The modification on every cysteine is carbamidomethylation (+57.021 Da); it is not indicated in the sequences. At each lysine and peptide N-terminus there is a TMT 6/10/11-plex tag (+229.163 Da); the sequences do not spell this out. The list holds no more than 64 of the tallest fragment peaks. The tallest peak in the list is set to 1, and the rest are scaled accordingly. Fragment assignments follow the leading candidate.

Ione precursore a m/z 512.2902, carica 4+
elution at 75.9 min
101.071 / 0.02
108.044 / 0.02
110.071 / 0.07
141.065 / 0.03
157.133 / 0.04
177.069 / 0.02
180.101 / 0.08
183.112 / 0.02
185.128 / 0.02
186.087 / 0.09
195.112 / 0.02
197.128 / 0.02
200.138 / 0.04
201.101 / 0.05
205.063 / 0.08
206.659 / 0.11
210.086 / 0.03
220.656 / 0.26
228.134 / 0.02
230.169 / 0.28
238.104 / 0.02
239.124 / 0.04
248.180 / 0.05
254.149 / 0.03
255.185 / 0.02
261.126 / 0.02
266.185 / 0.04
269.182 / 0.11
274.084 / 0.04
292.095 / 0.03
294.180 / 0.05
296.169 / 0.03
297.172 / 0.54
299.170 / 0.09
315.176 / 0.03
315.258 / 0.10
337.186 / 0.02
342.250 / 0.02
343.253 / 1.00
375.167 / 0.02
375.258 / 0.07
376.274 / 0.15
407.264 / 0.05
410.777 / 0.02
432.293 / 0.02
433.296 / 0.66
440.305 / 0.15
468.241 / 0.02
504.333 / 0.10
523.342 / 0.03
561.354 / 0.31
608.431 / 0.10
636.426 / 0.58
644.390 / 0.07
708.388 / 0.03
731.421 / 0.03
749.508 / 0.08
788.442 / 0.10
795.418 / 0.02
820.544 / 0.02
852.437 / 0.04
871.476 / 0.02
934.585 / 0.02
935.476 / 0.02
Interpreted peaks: y1 (376.27), y2 (433.30), y3 (504.33), y4 (561.35), y5 (708.39), y6 (795.42), y7 (852.44), b1 (343.25), b2 (440.31), b4 (636.43), b5 (749.51), b6 (820.54), b7 (934.59), y5-CH4SO (644.39), y6-CH4SO (731.42), y7-CH4SO (788.44), y8-CH4SO (935.48), a1 (315.26), a4 (608.43), int(LA-CO) (157.13), int(M[+15.9949]G-CO) (177.07), int(LA) (185.13), int(AN) (186.09), int(PP) (195.11), int(PV) (197.13), int(NL-CO) (200.14), int(M[+15.9949]G) (205.06), int(NL) (228.13), int(LM[+15.9949]) (261.13), int(M[+15.9949]GS-H2O) (274.08), int(M[+15.9949]GS) (292.10), int(PPV) (294.18), int(LAN) (299.17), int(NLM[+15.9949]) (375.17), int(PPVL) (407.26), intact tag (230.17)
ID: LPPVLANLM[+15.9949]GSM[+15.9949]GAGK
How sure: 0.99
Theoretical neutral mass: 2045.1419 Da; Precursor mass error: -5.0 ppm; Matched intensity: 71%; Bond coverage: 13 of 15; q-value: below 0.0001; Organism: Mus musculus; Measured neutral mass: 2045.132 Da; Order not fixed by the main ion series: P3-V4, L8-M9

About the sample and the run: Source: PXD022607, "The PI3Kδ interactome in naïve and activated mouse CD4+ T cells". Organism(s): Mus musculus. Experimental condition: material: CD4+ T cell blasts; extract: streptavidin affinity purification; mixed: p110δ-AviTag vs control pull-down, unstimulated vs TCR-stimulated. Protein cleavage by trypsin. Run on Q Exactive Plus, fragmented with HCD.